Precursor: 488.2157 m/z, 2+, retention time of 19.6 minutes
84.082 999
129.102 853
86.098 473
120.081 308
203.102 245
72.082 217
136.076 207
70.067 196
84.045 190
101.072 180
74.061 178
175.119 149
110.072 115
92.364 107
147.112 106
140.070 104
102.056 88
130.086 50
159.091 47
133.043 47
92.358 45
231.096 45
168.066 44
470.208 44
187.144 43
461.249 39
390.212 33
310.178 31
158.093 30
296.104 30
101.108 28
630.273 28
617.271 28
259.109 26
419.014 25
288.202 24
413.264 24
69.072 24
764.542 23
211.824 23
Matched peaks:
* 147.112 = y1 +K
* 310.178 = y2 +Y
* 470.208 = y3 +C[Carbamidomethyl]
* 617.271 = y4 +F
* 231.096 = b2 +TE
* 129.102 = y1-H2O
* 130.086 = y1-NH3
* 74.061 = a1
* 203.102 = a2
* 84.045 = Imm-E-H2O
* 84.082 = Imm-K-NH3
* 101.072 = Imm-Q
* 101.108 = Imm-K
* 102.056 = Imm-E
* 120.081 = Imm-F
* 133.043 = Imm-C(cam)
* 136.076 = Imm-Y
Top hit: TEQFC[Carbamidomethyl]YK
Est. probability: 0.98
Alternative assignments: none
PTMs: carbamidomethylation on C5; Formula: C43H62N10O14S; Calculated mass: 974.4168 Da; Intensity explained: 66%; Protein match: Mucin-5AC (LOC106587440, A0A1S3PUH5)

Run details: The material is from Salmo salar. Sample conditions: material: skin mucus; time: 7 weeks of feeding. Proteins were subjected to digestion with trypsin. Instrument: Q Exactive; fragmentation: HCD.